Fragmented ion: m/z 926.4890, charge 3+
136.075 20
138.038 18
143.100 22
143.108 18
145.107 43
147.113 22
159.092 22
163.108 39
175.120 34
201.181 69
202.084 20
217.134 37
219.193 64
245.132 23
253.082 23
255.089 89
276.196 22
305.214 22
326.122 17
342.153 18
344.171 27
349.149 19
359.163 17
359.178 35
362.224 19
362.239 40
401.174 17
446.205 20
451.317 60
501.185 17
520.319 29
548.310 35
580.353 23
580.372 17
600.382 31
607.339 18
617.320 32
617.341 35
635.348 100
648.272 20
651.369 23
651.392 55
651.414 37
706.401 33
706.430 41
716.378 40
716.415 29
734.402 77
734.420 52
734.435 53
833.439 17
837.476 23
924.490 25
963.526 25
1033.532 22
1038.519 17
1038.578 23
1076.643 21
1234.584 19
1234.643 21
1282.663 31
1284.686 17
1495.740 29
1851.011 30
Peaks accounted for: 159.09 immonium W; 305.21 whole tag; 349.15 int SNF; 362.24 b1+; 446.21 int PFNS; 451.32 y1+; 520.32 a2+; 548.31 b2+; 580.35 y2+; 607.34 a3+; 617.34 b3-H2O+; 635.35 b3+; 651.39 y3+; 716.42 b4-H2O+; 734.42 b4+; 837.48 y4+; 1033.53 b7+; 1234.58 b9+; 1282.66 y8+; 1495.74 b11+
Putative peptide: [+304.2054]-GWSVPSDSNFNPFNSWAEK[+304.2054] (confidence 99%)
Chemical formula: C113[13C]14H181N31[15N]2O37
Error: +26.8 ppm
Explained intensity: 34%
Cleavages seen: 11 of 18
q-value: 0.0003
Stretches of unproven order: P5-D7, S8-N9, F10-N11, P12-S15

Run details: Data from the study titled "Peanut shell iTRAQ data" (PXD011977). Species: Arachis hypogaea. The sample: run type: fraction series; material: shell; extract: high-pH reversed-phase peptide fraction; itraq channels: mixed treatment conditions. Peptides were generated by digestion with trypsin. For these measurements the instrument was TripleTOF 5600.